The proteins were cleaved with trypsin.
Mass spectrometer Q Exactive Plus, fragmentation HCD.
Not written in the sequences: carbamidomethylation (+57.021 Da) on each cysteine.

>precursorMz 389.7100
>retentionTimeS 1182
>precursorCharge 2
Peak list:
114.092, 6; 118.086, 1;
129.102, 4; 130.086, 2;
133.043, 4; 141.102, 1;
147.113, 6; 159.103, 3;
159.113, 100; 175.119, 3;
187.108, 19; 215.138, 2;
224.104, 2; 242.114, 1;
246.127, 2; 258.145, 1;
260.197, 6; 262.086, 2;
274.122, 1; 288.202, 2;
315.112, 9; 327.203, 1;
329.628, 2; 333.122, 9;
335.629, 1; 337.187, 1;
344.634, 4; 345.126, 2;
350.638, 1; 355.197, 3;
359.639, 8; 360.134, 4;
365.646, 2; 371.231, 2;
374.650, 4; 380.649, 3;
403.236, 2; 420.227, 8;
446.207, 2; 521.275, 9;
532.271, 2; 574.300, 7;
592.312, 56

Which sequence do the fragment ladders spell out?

The precursor appears at m/z 389.7100 with charge 2+; its neutral mass is 777.405 Da.

y series from the C-terminal end, starting value H2O + H+ (19.018):
y1 147.113: +128.095 = K
y2 260.197: +113.084 = L/I
y3 420.227: +160.030 = C(+57.02)
y4 521.275: +101.048 = T
y5 592.312: +71.037 = A
Intact peptide (MH+) less the final y ion: 186.10 = maybe S + V; order not shown

Stepping through the b ions from the N-terminus, beginning from a proton (1.007):
b2 187.108: +186.101 = maybe S + V; order not shown
b3 258.145: +71.037 = A

These singly charged ions give only part of the sequence: [186.101]ATCLK. Each L may be isoleucine.

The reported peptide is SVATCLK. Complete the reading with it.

The gap of 186.101 is SV, calculated 186.100.
The peptide's calculated mass is 777.405 Da.

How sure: firm, 99%
Peak labels:
ion	m/z
y1	147.11
y2	260.20
y3	420.23
y4	521.28
y5	592.31
b2	187.11
b3	258.15
y1-H2O	129.10
y1-NH3	130.09
y5-H2O	574.30
y6-H2O^2	337.19
a2	159.11
int CL-CO	246.13
int TC	262.09
int CL	274.12
int ATC-H2O	315.11
int ATC	333.12
int ATCL	446.21
imm C(cam)	133.04